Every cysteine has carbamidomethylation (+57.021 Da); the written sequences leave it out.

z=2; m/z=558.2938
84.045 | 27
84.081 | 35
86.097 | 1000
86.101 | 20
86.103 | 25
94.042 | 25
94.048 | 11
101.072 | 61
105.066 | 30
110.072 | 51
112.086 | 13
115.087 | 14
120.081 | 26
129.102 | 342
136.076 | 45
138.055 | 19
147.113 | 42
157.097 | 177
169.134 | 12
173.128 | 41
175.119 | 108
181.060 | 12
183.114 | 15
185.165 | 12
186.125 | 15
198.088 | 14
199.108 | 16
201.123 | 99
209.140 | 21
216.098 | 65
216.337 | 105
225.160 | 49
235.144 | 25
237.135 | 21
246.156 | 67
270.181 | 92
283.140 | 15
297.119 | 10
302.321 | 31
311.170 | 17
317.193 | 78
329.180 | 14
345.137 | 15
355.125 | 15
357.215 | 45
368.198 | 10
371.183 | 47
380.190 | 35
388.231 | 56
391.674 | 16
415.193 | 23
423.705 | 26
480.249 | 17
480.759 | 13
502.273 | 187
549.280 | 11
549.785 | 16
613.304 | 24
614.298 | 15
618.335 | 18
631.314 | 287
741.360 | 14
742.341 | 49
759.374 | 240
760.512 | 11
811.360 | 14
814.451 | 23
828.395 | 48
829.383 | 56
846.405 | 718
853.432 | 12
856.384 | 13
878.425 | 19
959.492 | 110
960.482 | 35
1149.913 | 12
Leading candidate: GVISQENAAAR - 0.99
Chemical formula: C45H78N16O17 | Backbone bonds with an ion: 9 of 10 | Precursor neutral mass: 1114.573 Da | Order not fixed by the main ion series: G1-V2
Matched peaks:
* 84.045 = imm(E-H2O)
* 86.097 = imm(L/I)
* 101.072 = imm(Q)
* 112.086 = imm(R-NH3)
* 129.102 = a2
* 157.097 = b2
* 173.128 = int IS-CO
* 175.119 = y1
* 183.114 = int IS-H2O
* 198.088 = int SQ-H2O
* 201.123 = int IS
* 216.098 = int SQ
* 246.156 = y2
* 270.181 = b3
* 311.170 = int ISQ-H2O
* 317.193 = y3
* 329.180 = int ISQ
* 357.215 = b4
* 371.183 = y7-H2O++
* 380.190 = y7++
* 388.231 = y4
* 415.193 = y8-NH3++
* 423.705 = y8++
* 480.249 = y9++
* 502.273 = y5
* 549.785 = p-NH3++
* 613.304 = y6-H2O
* 631.314 = y6
* 741.360 = y7-H2O
* 742.341 = y7-NH3
* 759.374 = y7
* 828.395 = y8-H2O
* 829.383 = y8-NH3
* 846.405 = y8
* 959.492 = y9

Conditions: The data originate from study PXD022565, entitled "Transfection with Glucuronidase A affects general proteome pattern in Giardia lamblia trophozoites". The sample derives from Giardia duodenalis assemblage B. Trophozoite pellets lysed in 8 M urea, reduced, alkylated, acetone precipitated, trypsin digested; 500 ng injected in triplicate on EASY-nLC 1000 C18 60 min gradient, Q Exactive HF, top-15 data-dependent acquisition. Recorded for this sample: strain: WBC6; material: trophozoites; genotype: wild type (untransfected); medium: modified TYI-S-33. Digestion was done with trypsin. Instrument: Q Exactive HF, HCD.